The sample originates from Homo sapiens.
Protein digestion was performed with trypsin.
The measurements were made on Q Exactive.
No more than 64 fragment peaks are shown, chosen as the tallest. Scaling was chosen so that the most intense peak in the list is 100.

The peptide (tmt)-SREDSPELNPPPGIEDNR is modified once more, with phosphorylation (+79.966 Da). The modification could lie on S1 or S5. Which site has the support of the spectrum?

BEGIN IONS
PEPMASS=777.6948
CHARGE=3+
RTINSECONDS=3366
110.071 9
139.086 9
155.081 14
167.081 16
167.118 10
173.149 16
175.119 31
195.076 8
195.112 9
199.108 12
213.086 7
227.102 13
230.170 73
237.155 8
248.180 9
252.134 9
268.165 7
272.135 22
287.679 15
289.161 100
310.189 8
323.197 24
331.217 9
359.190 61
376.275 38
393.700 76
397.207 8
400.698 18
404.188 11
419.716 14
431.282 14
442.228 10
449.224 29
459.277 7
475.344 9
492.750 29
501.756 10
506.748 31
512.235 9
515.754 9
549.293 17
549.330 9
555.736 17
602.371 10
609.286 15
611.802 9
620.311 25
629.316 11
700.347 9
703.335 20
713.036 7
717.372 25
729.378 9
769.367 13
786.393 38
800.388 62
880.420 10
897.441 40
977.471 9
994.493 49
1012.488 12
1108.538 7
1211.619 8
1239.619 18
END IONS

Putting the modification on S5 matches b2++ at 237.155 and b4++ at 359.190; putting it on S1 does not. Site: S5. Peptide: (tmt)-SREDS(ph)PELNPPPGIEDNR.

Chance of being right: 0.90
Peak assignments:
289.161 y2
393.700 b5-H3PO4++
230.170 intact tag
800.388 y7
359.190 b4++
994.493 y9
897.441 y8
786.393 b5-H3PO4
506.748 b7-H3PO4++
175.119 y1
449.224 y8++
620.311 b9-H3PO4++
717.372 b4
272.135 y2-NH3
703.335 y6
1239.619 b9-H3PO4
400.698 y7++
555.736 b7++
609.286 int PPGIED
155.081 int PG
227.102 int PE
1012.488 b7-H3PO4
199.108 int PE-CO
404.188 y3
442.228 b6-H3PO4++
167.118 int PP-CO
880.420 y8-NH3
977.471 y9-NH3
252.134 int PPG
700.347 b4-NH3
195.112 int PP
512.235 int PGIED
397.207 int PGIE
237.155 b2++
268.165 int PGI
1108.538 y10